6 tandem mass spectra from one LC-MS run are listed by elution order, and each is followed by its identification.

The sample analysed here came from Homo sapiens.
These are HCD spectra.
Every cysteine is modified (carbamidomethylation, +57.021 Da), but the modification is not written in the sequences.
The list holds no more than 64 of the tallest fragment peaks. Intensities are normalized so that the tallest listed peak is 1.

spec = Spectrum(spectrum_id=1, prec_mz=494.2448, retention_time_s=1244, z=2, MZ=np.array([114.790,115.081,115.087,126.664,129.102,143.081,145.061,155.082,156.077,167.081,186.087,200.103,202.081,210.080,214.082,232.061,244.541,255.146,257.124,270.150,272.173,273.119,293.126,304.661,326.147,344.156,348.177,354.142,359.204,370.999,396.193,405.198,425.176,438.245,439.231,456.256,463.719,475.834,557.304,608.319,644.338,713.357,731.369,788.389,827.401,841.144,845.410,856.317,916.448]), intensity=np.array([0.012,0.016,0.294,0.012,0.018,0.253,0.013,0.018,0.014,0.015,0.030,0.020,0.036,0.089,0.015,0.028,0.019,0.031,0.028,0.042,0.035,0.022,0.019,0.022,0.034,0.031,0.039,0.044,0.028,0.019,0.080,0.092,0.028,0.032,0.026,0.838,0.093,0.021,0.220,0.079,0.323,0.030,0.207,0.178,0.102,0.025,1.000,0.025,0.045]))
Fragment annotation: [(272.173, "y(2) +PR"), (359.204, "y(3) +S"), (456.256, "y(4) +P"), (557.304, "y(5) +T"), (644.338, "y(6) +S"), (731.369, "y(7) +S"), (788.389, "y(8) +G"), (845.410, "y(9) +G"), (916.448, "y(10) +A"), (143.081, "b(2) +AA"), (200.103, "b(3) +G"), (257.124, "b(4) +G"), (344.156, "b(5) +S"), (255.146, "y(2)-NH3"), (438.245, "y(4)-H2O"), (439.231, "y(4)-NH3"), (270.150, "y(5)-H2O²⁺"), (713.357, "y(7)-H2O"), (827.401, "y(9)-H2O"), (326.147, "b(5)-H2O"), (115.087, "a(2)"), (145.061, "int. GS"), (186.087, "int. AGG"), (202.081, "int. GGS"), (273.119, "int. AGGS")]
Candidate: AAGGSSTPSPR (near certain)

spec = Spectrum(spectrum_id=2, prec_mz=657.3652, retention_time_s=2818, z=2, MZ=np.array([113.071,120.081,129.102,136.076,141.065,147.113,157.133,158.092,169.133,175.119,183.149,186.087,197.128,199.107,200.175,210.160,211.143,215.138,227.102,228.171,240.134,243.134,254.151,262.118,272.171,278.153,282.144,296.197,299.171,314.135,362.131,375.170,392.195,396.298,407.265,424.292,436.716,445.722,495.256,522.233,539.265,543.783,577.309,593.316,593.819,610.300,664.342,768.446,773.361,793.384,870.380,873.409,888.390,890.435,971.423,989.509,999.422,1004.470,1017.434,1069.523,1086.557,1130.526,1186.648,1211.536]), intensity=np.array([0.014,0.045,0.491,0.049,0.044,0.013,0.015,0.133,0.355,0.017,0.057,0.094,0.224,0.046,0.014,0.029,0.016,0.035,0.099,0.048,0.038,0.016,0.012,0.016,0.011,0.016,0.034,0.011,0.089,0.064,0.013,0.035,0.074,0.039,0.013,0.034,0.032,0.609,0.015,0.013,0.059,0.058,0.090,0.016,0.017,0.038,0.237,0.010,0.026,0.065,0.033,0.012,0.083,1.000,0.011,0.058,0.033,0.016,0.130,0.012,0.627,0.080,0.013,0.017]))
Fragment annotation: [(175.119, "y(1) +R"), (577.309, "y(5)"), (664.342, "y(6) +S"), (793.384, "y(7) +E"), (890.435, "y(8) +P"), (445.722, "y(8)²⁺"), (989.509, "y(9) +V"), (495.256, "y(9)²⁺"), (1086.557, "y(10) +P"), (543.783, "y(10)²⁺"), (593.316, "y(11)²⁺ +V"), (228.171, "b(2) +KV"), (424.292, "b(4) +PV"), (158.092, "y(1)-NH3"), (392.195, "y(3)-NH3"), (873.409, "y(8)-NH3"), (436.716, "y(8)-H2O²⁺"), (1069.523, "y(10)-NH3"), (210.160, "b(2)-H2O"), (211.143, "b(2)-NH3"), (407.265, "b(4)-NH3"), (200.175, "a(2)"), (396.298, "a(4)"), (169.133, "int. VP-CO"), (197.128, "int. VP"), (199.107, "int. PE-CO"), (227.102, "int. PE"), (296.197, "int. VPV"), (314.135, "int. PES"), (120.081, "F immonium"), (593.819, "y(11)²⁺+i")]
Candidate: KVPVPESPAFSR (near certain)

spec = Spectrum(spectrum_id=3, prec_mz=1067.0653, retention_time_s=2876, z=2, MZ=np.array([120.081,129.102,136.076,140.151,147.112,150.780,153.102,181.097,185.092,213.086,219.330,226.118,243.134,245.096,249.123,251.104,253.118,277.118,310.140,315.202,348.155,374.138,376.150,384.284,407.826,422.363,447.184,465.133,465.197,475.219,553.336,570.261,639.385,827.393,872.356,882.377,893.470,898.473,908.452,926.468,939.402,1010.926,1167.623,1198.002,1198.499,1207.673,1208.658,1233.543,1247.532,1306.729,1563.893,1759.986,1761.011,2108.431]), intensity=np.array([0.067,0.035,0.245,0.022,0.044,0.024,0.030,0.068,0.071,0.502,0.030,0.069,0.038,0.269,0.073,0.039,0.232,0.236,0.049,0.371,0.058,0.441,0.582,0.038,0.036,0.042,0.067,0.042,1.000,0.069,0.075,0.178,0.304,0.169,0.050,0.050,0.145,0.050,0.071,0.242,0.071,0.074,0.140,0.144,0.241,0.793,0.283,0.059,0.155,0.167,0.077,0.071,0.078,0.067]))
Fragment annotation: [(147.112, "y(1) +K"), (315.202, "y(3) +PA"), (639.385, "y(6) +PQV"), (1207.673, "y(11)"), (1306.729, "y(12) +V"), (1563.893, "y(15) +GSL"), (1759.986, "y(17) +PV"), (245.096, "b(2) +PM(+15.99)"), (374.138, "b(3) +E"), (570.261, "b(5) +PV"), (827.393, "b(8) +GSL"), (926.468, "b(9) +V"), (129.102, "y(1)-H2O"), (181.097, "b(2)-CH4SO"), (310.140, "b(3)-CH4SO"), (908.452, "b(9)-H2O"), (898.473, "a(9)"), (553.336, "int. PVGSLV")]
Candidate: PM(+15.99)EPVGSLVPTLEQPQVPAK (very likely)

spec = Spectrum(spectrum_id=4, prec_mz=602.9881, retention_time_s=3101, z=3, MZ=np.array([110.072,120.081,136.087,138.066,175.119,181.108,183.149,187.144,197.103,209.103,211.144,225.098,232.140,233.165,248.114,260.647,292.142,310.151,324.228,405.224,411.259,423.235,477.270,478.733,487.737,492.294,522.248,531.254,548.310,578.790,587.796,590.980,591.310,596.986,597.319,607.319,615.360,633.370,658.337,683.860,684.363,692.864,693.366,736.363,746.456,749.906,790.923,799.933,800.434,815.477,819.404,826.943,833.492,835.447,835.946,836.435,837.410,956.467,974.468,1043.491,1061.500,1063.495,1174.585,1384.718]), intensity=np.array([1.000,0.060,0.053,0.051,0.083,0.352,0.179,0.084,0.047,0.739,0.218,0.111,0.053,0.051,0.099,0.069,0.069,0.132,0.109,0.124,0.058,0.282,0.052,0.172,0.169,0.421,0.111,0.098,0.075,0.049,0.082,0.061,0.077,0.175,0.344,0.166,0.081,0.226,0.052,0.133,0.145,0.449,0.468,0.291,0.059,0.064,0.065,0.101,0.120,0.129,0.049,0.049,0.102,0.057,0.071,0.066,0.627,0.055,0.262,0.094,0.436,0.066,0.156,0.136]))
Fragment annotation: [(175.119, "y(1) +R"), (232.140, "y(2) +G"), (492.294, "y(4) +FL"), (607.319, "y(5) +D"), (736.363, "y(6) +Q(+0.98)"), (837.410, "y(7) +T"), (974.468, "y(8) +H"), (487.737, "y(8)²⁺"), (1061.500, "y(9) +S"), (531.254, "y(9)²⁺"), (1174.585, "y(10) +L"), (587.796, "y(10)²⁺"), (1384.718, "y(12) +PL"), (692.864, "y(12)²⁺"), (799.933, "y(14)²⁺ +TL"), (835.447, "y(15)²⁺ +A"), (209.103, "b(2) +HA"), (310.151, "b(3) +T"), (423.235, "b(4) +L"), (260.647, "b(5)²⁺ +P"), (633.370, "b(6) +L"), (746.456, "b(7) +L"), (833.492, "b(8) +S"), (658.337, "b(12)²⁺"), (819.404, "y(7)-H2O"), (956.467, "y(8)-H2O"), (478.733, "y(8)-H2O²⁺"), (1043.491, "y(9)-H2O"), (522.248, "y(9)-H2O²⁺"), (578.790, "y(10)-H2O²⁺"), (683.860, "y(12)-H2O²⁺"), (790.923, "y(14)-H2O²⁺"), (826.943, "y(15)-NH3²⁺"), (292.142, "b(3)-H2O"), (405.224, "b(4)-H2O"), (615.360, "b(6)-H2O"), (815.477, "b(8)-H2O"), (181.108, "a(2)"), (596.986, "precursor-H2O³⁺"), (183.149, "int. LP-CO"), (197.103, "int. SH-CO"), (211.144, "int. LP"), (225.098, "int. SH"), (324.228, "int. LPL"), (411.259, "int. PLLS"), (110.072, "H immonium"), (120.081, "F immonium"), (597.319, "precursor-H2O³⁺+i"), (684.363, "y(12)-H2O²⁺+i"), (693.366, "y(12)²⁺+i"), (800.434, "y(14)²⁺+i"), (835.946, "y(15)²⁺+i")]
Candidate: HATLPLLSHTQ(+0.98)DFLGR (near certain)

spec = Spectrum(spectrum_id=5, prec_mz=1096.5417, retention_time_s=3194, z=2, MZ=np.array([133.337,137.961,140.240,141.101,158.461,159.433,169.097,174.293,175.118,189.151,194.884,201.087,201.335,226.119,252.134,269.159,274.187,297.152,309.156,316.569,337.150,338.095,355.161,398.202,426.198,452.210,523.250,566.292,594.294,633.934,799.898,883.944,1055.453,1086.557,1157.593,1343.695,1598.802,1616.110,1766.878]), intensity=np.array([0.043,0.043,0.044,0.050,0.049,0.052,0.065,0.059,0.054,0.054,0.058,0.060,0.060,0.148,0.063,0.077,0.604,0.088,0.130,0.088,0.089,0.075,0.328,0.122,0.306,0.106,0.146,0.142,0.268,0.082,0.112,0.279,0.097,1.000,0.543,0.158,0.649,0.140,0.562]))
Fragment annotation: [(175.118, "y(1) +R"), (274.187, "y(2) +V"), (1086.557, "y(9)"), (1157.593, "y(10) +A"), (1343.695, "y(11) +W"), (1598.802, "y(14) +PSA"), (799.898, "y(14)²⁺"), (1766.878, "y(16) +PA"), (883.944, "y(16)²⁺"), (169.097, "b(2) +AP"), (226.119, "b(3) +G"), (297.152, "b(4) +A"), (426.198, "b(5) +E"), (523.250, "b(6) +P"), (594.294, "b(7) +A"), (141.101, "a(2)"), (269.159, "a(4)"), (398.202, "a(5)"), (566.292, "a(7)"), (201.087, "int. AE"), (355.161, "int. PGAE"), (452.210, "int. PGAEP")]
Candidate: APGAEPAPSAWAPMELQVDVR (near certain)

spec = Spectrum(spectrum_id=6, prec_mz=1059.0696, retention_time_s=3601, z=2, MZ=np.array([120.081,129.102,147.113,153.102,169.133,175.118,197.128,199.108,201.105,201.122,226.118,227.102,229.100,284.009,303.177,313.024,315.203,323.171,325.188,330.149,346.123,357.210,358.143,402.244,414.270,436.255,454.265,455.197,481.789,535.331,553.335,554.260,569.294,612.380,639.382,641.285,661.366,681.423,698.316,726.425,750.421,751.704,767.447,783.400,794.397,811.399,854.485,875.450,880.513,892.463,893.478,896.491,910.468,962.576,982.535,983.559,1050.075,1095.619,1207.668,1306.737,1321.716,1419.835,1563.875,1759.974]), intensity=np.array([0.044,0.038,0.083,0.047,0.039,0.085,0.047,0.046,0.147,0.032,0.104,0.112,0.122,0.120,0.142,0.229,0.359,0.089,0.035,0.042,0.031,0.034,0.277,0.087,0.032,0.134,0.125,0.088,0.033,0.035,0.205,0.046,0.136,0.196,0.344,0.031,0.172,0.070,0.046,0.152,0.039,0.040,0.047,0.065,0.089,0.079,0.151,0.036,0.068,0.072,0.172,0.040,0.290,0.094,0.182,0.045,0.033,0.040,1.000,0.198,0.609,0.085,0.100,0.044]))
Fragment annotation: [(147.113, "y(1) +K"), (315.203, "y(3) +PA"), (414.270, "y(4) +V"), (639.382, "y(6) +PQ"), (767.447, "y(7) +Q"), (896.491, "y(8) +E"), (1207.668, "y(11) +PTL"), (1306.737, "y(12) +V"), (1419.835, "y(13) +L"), (1563.875, "y(15) +GS"), (1759.974, "y(17) +PV"), (880.513, "y(17)²⁺"), (229.100, "b(2) +PM"), (358.143, "b(3) +E"), (455.197, "b(4) +P"), (554.260, "b(5) +V"), (698.316, "b(7) +GS"), (811.399, "b(8) +L"), (910.468, "b(9) +V"), (129.102, "y(1)-H2O"), (201.122, "y(2)-NH3"), (750.421, "y(7)-NH3"), (892.463, "b(9)-H2O"), (201.105, "a(2)"), (330.149, "a(3)"), (1050.075, "precursor-H2O²⁺"), (169.133, "int. PV-CO"), (197.128, "int. PV"), (199.108, "int. PT"), (226.118, "int. QP"), (227.102, "int. EP"), (325.188, "int. PQV"), (357.210, "int. VGSL"), (454.265, "int. PVGSL"), (553.335, "int. PVGSLV"), (569.294, "int. PTLEQ")]
Candidate: PMEPVGSLVPTLEQPQVPAK (near certain)